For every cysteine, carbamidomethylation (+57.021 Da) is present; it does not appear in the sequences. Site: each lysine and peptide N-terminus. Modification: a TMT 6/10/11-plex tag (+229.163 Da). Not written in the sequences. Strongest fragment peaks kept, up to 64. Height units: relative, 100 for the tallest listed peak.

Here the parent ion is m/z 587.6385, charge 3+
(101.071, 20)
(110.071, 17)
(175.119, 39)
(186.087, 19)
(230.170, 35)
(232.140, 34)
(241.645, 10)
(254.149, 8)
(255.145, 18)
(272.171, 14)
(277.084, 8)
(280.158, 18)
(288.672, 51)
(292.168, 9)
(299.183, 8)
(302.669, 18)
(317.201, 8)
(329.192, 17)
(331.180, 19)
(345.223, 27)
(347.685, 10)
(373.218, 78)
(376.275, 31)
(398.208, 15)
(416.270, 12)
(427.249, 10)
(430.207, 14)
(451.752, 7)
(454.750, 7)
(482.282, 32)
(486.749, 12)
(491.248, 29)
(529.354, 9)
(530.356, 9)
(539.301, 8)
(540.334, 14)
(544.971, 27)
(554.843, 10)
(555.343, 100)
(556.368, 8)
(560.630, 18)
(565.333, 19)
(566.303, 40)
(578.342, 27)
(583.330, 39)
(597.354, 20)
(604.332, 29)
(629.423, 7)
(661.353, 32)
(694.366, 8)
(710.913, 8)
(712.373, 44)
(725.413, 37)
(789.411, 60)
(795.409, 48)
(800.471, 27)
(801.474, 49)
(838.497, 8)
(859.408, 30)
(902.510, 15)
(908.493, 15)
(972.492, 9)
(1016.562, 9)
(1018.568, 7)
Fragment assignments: 101.071: imm Q, 110.071: imm H, 175.119: y(1), 230.170: cleaved tag, 232.140: y(2), 241.645: y(4)++, 292.168: y(5)++, 345.223: y(3), 347.685: y(6)-H2O++, 398.208: y(7)-CH4SO++, 427.249: b(2)-CH4SO, 430.207: y(7)++, 454.750: y(8)-CH4SO++, 482.282: y(4), 486.749: y(8)++, 491.248: b(2), 540.334: b(3)-CH4SO, 566.303: y(5)-NH3, 583.330: y(5), 597.354: b(4)-CH4SO, 604.332: b(3), 661.353: b(4), 694.366: y(6)-H2O, 712.373: y(6), 725.413: b(5)-CH4SO, 789.411: b(5), 795.409: y(7)-CH4SO, 838.497: b(6)-CH4SO, 859.408: y(7), 908.493: y(8)-CH4SO, 972.492: y(8)
Call: M[Oxidation]NIGQIM[Oxidation]ETHLGR
Conf.: confident, 99%
Mods: oxidation on M1 and oxidation on M7
Cleavages seen: 11 of 12
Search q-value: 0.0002
Source protein: DNA-directed RNA polymerase subunit beta (rpoB, A0ABX6NLD5)
Protein's organism: Oceanidesulfovibrio marinus

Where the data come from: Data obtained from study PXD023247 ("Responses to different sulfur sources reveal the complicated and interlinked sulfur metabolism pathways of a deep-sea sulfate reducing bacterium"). Organism: Oceanidesulfovibrio marinus. Experimental condition: run type: fraction series; strain: CS1; material: cells. Digestion: trypsin. Run on Q Exactive Plus, fragmented with HCD.